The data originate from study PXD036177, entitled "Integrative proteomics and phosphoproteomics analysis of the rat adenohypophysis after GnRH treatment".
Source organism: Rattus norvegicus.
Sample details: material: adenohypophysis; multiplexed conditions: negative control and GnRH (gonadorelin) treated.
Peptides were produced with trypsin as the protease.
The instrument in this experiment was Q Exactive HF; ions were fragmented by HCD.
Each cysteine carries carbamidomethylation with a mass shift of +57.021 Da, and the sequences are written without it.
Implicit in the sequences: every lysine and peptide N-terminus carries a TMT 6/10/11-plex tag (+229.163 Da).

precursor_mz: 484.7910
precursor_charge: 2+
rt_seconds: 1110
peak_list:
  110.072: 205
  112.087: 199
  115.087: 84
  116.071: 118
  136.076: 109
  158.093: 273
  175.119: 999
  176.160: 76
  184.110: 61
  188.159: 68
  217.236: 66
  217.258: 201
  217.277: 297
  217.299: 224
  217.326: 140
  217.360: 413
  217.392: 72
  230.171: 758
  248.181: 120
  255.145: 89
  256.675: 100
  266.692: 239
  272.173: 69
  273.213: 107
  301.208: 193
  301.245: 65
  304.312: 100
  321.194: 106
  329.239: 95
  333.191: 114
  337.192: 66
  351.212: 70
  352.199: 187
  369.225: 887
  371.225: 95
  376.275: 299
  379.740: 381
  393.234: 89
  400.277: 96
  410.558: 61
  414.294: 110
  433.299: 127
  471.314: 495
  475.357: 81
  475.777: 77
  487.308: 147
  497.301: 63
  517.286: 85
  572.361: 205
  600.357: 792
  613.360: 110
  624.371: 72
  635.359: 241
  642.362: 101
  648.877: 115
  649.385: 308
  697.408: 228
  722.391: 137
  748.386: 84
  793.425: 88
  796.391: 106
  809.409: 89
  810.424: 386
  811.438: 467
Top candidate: ALGEPPR [95%]
Elemental formula: C40[13C]4H74N11[15N]O12; Monoisotopic mass: 967.5654 Da; Mass error: +2.1 ppm; Bonds covered: 6 of 6; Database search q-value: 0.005; Organism: Rattus norvegicus; Precursor neutral mass: 967.567 Da; Order not fixed by the main ion series: none
Fragment annotation:
175.119 y1
369.225 y3
600.357 b4
230.171 tag ion
471.314 b3
158.093 y1-NH3
697.408 b5
572.361 a4
112.087 immonium R-NH3
301.208 b1
352.199 y3-NH3
414.294 b2
273.213 a1
255.145 y2-NH3
351.212 y3-H2O
272.173 y2